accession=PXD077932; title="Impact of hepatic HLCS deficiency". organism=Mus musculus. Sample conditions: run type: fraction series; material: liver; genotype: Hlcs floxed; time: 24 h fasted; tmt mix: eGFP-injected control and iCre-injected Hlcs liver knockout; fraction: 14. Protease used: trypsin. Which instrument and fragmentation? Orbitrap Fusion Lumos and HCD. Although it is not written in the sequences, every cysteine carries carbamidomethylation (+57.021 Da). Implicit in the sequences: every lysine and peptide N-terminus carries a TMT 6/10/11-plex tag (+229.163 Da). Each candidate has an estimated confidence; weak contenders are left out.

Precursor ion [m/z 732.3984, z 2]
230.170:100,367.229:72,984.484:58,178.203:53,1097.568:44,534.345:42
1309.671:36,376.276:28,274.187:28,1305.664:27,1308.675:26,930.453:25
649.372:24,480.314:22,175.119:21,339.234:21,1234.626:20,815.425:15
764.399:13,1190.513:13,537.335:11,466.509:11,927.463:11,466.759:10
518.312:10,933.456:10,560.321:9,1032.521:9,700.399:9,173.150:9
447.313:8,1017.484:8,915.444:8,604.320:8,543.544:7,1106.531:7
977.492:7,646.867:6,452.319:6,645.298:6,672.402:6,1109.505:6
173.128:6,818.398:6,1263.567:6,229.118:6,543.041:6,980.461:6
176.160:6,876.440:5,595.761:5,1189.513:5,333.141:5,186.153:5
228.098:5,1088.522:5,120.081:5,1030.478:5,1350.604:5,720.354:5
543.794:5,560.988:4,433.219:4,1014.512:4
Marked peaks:
| m/z | ion |
|---|---|
| 230.170 | cleaved tag |
| 339.234 | a1 |
| 367.229 | b1 |
| 376.276 | y1 |
| 447.313 | y2 |
| 452.319 | a2 |
| 480.314 | b2 |
| 534.345 | y3 |
| 537.335 | b3 |
| 649.372 | y4 |
| 672.402 | a4 |
| 700.399 | b4 |
| 764.399 | y5 |
| 815.425 | b5 |
| 927.463 | y6 |
| 930.453 | b6 |
| 984.484 | y7 |
| 1017.484 | b7 |
| 1088.522 | b8 |
| 1097.568 | y8 |
Sequence: HIGYDDSAK
Probability correct: 99%
Modified residues: only the fixed ones; Formula: C59[13C]8H104N14[15N]2O20; Calculated mass: 1462.7822 Da; Intensity explained: 54%; Bonds covered: 8 of 8; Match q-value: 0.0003; Source protein: S-adenosylmethionine synthase isoform type-1 (Mat1a, Q91X83); Location: 90-98; Neutral mass: 1462.782 Da; Order not fixed by the main ion series: none